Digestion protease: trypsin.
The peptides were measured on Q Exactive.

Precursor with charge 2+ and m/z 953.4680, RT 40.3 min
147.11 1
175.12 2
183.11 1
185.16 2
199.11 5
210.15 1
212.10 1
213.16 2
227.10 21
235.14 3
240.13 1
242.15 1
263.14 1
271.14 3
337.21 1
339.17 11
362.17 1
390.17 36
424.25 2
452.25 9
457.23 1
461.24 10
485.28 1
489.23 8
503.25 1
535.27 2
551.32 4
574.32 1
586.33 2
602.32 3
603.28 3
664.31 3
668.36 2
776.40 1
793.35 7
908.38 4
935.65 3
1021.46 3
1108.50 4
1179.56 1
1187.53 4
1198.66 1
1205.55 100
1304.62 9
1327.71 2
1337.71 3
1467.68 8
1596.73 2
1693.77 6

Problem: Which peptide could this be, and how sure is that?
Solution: LVPEYVPSLDEESIC(cam)R (0.99)

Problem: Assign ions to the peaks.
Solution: 1205.55 is y10; 390.17 is internal-PEY; 227.10 is internal-PE; 1304.62 is y11; 489.23 is internal-VPEY; 1467.68 is y12; 793.35 is y6; 1693.77 is y14; 199.11 is internal-PE-28; 1187.53 is y10-18; 1108.50 is y9; 908.38 is y7; 603.28 is y10^2; 602.32 is b5; 235.14 is internal-YV-28; 664.31 is y5; 1021.46 is y8; 185.16 is a2; 1596.73 is y13; 535.27 is y4; 175.12 is y1; 213.16 is b2; 263.14 is internal-YV; 574.32 is a5

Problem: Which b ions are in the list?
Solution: b2 and b5.

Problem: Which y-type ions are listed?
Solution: y1, y4, y5, y6, y7, y8, y9, y10, y11, y12, y13 and y14.

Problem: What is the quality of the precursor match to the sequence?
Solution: Computed m/z 953.4668, giving +1.3 ppm error.

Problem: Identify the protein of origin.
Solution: Coatomer subunit delta (LOC112273476, A0A2K1IVG4, Physcomitrium patens), residues 89 to 104.